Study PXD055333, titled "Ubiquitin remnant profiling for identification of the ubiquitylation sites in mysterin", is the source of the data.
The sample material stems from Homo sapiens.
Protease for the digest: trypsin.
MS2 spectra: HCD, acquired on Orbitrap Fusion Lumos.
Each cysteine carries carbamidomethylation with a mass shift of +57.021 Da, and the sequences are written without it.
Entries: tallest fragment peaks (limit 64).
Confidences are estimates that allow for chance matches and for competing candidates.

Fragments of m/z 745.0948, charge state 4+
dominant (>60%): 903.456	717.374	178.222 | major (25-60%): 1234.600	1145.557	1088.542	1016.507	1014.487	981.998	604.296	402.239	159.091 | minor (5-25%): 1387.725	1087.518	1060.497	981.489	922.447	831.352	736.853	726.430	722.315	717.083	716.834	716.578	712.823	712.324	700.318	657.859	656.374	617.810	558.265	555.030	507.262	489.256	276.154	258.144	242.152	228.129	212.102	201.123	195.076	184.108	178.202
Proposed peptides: {"NPGNQAAYEHFETMK(gg)NQWIDNVEK": "fairly high"}
PTMs: a diglycine remnant of ubiquitin on K15
Elemental formula: C129H189N37O43S
Calculated mass: 2976.3461 Da
Explained intensity: 42%
Backbone bonds with an ion: 7 of 23
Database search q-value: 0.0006
Protein: Vinculin (VCL, P18206)
Organism: Homo sapiens
Residues whose order the peaks leave open: G3-K15, N16-Q17, D20-V22, E23-K24
Interpreted peaks:
mz,ion
903.46,y7
717.37,y6
604.30,y5
159.09,W immonium
1014.49,y8-NH3
1145.56,y9
212.10,b2
716.83,y23^4+ isotope
258.14,y2-H2O
276.15,y2
717.08,y23^4+ 2nd isotope
507.26,y8-H2O^2+
195.08,b2-NH3
716.58,y23^4+
184.11,a2